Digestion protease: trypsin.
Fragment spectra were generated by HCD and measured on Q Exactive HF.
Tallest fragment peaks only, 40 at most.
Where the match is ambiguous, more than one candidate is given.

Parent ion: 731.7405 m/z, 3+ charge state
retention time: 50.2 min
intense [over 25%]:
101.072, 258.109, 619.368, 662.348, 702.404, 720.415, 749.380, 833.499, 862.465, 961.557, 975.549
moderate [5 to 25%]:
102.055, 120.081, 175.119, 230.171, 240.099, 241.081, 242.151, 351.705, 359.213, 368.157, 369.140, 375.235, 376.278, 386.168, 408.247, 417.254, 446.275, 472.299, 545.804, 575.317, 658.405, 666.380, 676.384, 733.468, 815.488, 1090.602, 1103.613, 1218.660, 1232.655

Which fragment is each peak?
101.072	imm Q
102.055	imm E
120.081	imm F
175.119	y1
230.171	whole tag
240.099	internal-QE-H2O
242.151	internal-LQ
258.109	internal-QE
359.213	b1
368.157	internal-QEQ-H2O
375.235	y3
386.168	internal-QEQ
446.275	y4
472.299	b2
575.317	y5
619.368	b3
662.348	y6
702.404	b4-H2O
720.415	b4
749.380	y7
815.488	b5-H2O
833.499	b5
862.465	y8
961.557	b6
975.549	y9
1090.602	b7
1103.613	y10
1218.660	b8
1232.655	y11

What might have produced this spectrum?
[+229.1629]-EIFTLQEQLLSSEATVR - very high, 99%

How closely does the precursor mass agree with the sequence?
The error is +4.8 ppm, given a calculated m/z of 731.7370.

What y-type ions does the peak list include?
y1, y3, y4, y5, y6, y7, y8, y9, y10 and y11.